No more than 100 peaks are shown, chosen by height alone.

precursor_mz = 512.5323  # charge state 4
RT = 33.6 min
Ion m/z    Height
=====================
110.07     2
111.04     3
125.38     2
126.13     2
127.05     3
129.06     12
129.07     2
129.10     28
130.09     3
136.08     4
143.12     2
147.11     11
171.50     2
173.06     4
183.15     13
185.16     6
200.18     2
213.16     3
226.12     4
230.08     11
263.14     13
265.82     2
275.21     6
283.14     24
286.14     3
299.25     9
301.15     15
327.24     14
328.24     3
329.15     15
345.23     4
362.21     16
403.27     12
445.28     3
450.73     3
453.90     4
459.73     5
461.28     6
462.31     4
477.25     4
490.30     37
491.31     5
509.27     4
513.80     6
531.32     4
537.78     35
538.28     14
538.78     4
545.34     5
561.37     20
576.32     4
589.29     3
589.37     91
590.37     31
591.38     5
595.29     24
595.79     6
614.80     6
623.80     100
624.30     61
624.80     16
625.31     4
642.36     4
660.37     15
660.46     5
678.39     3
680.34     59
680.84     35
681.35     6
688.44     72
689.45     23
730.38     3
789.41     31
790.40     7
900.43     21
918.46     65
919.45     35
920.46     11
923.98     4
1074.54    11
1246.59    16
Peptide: KVVYVVIGDGVEEEQGAKK
Reliability: high, 99%
Competing matches: none found
Bonds covered: 15 of 18 | Protein's organism: Homo sapiens | Measured neutral mass: 2046.100 Da | Order taken from the database: K1-V3, G16-A17
Explained peaks: 147.11 -> y1 | 275.21 -> y2 | 403.27 -> y4 | 531.32 -> y5 | 660.37 -> y6 | 789.41 -> y7 | 918.46 -> y8 | 459.73 -> y8²⁺ | 509.27 -> y9²⁺ | 1074.54 -> y10 | 537.78 -> y10²⁺ | 595.29 -> y11²⁺ | 1246.59 -> y12 | 623.80 -> y12²⁺ | 680.34 -> y13²⁺ | 453.90 -> y13³⁺ | 327.24 -> b3 | 490.30 -> b4 | 589.37 -> b5 | 688.44 -> b6 | 129.10 -> y1-H2O | 130.09 -> y1-NH3 | 642.36 -> y6-H2O | 900.43 -> y8-H2O | 450.73 -> y8-H2O²⁺ | 614.80 -> y12-H2O²⁺ | 200.18 -> a2 | 299.25 -> a3 | 462.31 -> a4 | 561.37 -> a5 | 129.07 -> GA internal | 173.06 -> GD internal | 185.16 -> VI-CO internal | 213.16 -> VI internal | 230.08 -> GDG internal | 263.14 -> VY internal | 286.14 -> IGD internal | 329.15 -> GDGV internal | 362.21 -> VVY internal | 461.28 -> VVYV internal | 136.08 -> immonium Y | 328.24 -> b3 iso1 | 491.31 -> b4 iso1 | 538.28 -> y10²⁺ iso1 | 538.78 -> y10²⁺ iso2 | 590.37 -> b5 iso1 | 591.38 -> b5 iso2 | 595.79 -> y11²⁺ iso1 | 624.30 -> y12²⁺ iso1 | 624.80 -> y12²⁺ iso2 | 625.31 -> y12²⁺ iso3 | 680.84 -> y13²⁺ iso1 | 681.35 -> y13²⁺ iso2 | 689.45 -> b6 iso1 | 919.45 -> y8 iso1 | 920.46 -> y8 iso2

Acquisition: The sample was prepared from Homo sapiens. Proteins were cut into peptides with trypsin. Fragmentation method: HCD.